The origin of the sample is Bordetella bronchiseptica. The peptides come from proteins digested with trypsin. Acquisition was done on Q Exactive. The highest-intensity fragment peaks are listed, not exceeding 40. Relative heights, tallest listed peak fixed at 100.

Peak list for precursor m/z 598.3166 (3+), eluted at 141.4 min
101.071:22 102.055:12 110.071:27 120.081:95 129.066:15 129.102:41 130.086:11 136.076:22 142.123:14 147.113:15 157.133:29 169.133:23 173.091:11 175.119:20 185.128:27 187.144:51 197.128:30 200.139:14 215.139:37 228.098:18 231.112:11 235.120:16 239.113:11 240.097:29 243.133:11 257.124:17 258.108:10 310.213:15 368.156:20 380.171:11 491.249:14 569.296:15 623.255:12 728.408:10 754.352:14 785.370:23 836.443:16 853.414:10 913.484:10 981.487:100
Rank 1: LTLEQQVPVSEHAWR
Match confidence: probable, 90%
PTMs: none
Precursor error: +0.7 ppm
Matched intensity: 40%
Measured neutral mass: 1791.928 Da
Fragment ions:
101.071 22 Imm-Q
102.055 12 Imm-E
110.071 27 Imm-H
120.081 95 none
129.066 15 none
129.102 41 none
130.086 11 none
136.076 22 none
142.123 14 none
147.113 15 none
157.133 29 none
169.133 23 none
173.091 11 none
175.119 20 y1
185.128 27 none
187.144 51 a2
197.128 30 b2-H2O
200.139 14 none
215.139 37 b2
228.098 18 none
231.112 11 none
235.120 16 none
239.113 11 none
240.097 29 none
243.133 11 none
257.124 17 none
258.108 10 none
310.213 15 b3-H2O
368.156 20 none
380.171 11 none
491.249 14 y8²⁺
569.296 15 y4
623.255 12 none
728.408 10 none
754.352 14 none
785.370 23 y6
836.443 16 none
853.414 10 none
913.484 10 none
981.487 100 y8